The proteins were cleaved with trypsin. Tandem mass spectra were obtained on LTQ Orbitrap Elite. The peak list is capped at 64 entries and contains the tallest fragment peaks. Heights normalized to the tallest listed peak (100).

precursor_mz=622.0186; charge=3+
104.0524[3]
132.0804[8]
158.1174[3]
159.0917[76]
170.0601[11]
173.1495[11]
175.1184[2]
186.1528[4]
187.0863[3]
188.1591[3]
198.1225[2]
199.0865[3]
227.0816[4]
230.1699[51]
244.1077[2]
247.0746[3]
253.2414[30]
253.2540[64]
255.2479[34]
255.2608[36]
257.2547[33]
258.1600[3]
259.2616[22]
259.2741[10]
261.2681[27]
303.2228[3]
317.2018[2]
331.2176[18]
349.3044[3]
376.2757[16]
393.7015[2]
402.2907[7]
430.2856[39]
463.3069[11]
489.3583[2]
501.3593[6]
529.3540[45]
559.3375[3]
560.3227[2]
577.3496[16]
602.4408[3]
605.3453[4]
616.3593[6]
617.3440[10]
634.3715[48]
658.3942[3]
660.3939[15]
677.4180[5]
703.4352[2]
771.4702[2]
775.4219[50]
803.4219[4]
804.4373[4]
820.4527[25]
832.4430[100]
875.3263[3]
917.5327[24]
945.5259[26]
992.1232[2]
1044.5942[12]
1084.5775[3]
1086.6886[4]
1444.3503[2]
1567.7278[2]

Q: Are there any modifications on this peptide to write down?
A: Yes, the peptide carries a TMT 6/10/11-plex tag on the N-terminus and a TMT 6/10/11-plex tag on K13.

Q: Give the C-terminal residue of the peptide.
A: K, lysine.

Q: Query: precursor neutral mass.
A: By the relation M = (m/z − 1.00728) × 3, M is 1863.034 Da.

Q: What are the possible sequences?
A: (+229.16)-TVVMDGLVWGNSK(+229.16) 99%

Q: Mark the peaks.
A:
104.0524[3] imm M
132.0804[8] ?
158.1174[3] ?
159.0917[76] imm W
170.0601[11] ?
173.1495[11] ?
175.1184[2] ?
186.1528[4] ?
187.0863[3] ?
188.1591[3] ?
198.1225[2] ?
199.0865[3] ?
227.0816[4] ?
230.1699[51] intact tag
244.1077[2] internal WG
247.0746[3] internal MD
253.2414[30] ?
253.2540[64] ?
255.2479[34] ?
255.2608[36] ?
257.2547[33] ?
258.1600[3] ?
259.2616[22] ?
259.2741[10] ?
261.2681[27] ?
303.2228[3] a1
317.2018[2] ?
331.2176[18] b1
349.3044[3] ?
376.2757[16] y1
393.7015[2] ?
402.2907[7] a2
430.2856[39] b2
463.3069[11] y2
489.3583[2] ?
501.3593[6] a3
529.3540[45] b3
559.3375[3] y3-18
560.3227[2] y3-17
577.3496[16] y3
602.4408[3] ?
605.3453[4] ?
616.3593[6] y4-18
617.3440[10] y4-17
634.3715[48] y4
658.3942[3] ?
660.3939[15] b4
677.4180[5] ?
703.4352[2] ?
771.4702[2] ?
775.4219[50] b5
803.4219[4] y5-17
804.4373[4] ?
820.4527[25] y5
832.4430[100] b6
875.3263[3] ?
917.5327[24] a7
945.5259[26] b7
992.1232[2] ?
1044.5942[12] b8
1084.5775[3] ?
1086.6886[4] ?
1444.3503[2] ?
1567.7278[2] ?

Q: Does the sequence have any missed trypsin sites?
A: Missed cleavages: none.

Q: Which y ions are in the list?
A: y1, y2, y3, y4 and y5.